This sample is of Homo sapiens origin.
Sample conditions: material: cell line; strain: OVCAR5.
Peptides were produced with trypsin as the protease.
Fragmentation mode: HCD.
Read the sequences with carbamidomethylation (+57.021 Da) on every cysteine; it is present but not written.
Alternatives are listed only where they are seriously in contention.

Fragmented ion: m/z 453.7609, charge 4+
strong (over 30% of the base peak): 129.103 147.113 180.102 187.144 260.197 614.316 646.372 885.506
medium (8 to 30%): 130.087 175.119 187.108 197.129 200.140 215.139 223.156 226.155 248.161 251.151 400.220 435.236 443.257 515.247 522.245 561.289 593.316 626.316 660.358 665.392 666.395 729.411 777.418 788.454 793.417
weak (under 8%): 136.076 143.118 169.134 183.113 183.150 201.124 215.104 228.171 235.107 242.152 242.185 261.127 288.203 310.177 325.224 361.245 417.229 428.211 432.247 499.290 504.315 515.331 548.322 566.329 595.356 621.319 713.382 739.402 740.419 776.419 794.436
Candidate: VKGDVDVTLPKVEGDLK, moderate; alternatively VKGDVDISLPKVEGDLK, very weak
Peaks accounted for, taking the likeliest candidate:
147.113,y1
260.197,y2
432.247,y4
561.289,y5
660.358,y6
788.454,y7
885.506,y8
443.257,y8(2+)
228.171,b2
400.220,b4
499.290,b5
614.316,b6
713.382,b7
129.103,y1-H2O
130.087,y1-NH3
242.185,y2-H2O
325.224,int PKV
626.316,int PKVEGD